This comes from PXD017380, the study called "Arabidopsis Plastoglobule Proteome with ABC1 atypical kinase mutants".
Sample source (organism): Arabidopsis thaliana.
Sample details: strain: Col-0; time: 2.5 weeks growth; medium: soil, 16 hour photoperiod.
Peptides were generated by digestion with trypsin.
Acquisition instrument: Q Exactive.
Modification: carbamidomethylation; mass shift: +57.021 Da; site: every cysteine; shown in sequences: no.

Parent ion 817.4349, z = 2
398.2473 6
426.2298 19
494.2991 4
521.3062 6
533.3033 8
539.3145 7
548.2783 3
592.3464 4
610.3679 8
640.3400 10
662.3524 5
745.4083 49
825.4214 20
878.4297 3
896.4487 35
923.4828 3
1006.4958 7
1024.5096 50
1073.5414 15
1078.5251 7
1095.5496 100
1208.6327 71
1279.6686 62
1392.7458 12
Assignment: GSPLALAQAYETREK (99%)
Elemental formula: C71H116N20O24 | Calculated mass: 1632.8471 Da | Precursor mass error: +5.0 ppm | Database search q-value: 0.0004 | Protein: Porphobilinogen deaminase, chloroplastic (HEMC, Q43316) | Position in protein: 81-95 | Protein's organism: Arabidopsis thaliana | Precursor neutral mass: 1632.855 Da | Order taken from the database: G1-S2, T12-K15
Marked peaks: 426.2298: b5+ | 521.3062: b6-H2O+ | 533.3033: y4+ | 539.3145: b6+ | 548.2783: y9++ | 592.3464: b7-H2O+ | 610.3679: b7+ | 640.3400: y11++ | 662.3524: y5+ | 745.4083: y13++ | 825.4214: y6+ | 878.4297: y7-H2O+ | 896.4487: y7+ | 1006.4958: y8-H2O+ | 1024.5096: y8+ | 1078.5251: y9-NH3+ | 1095.5496: y9+ | 1208.6327: y10+ | 1279.6686: y11+ | 1392.7458: y12+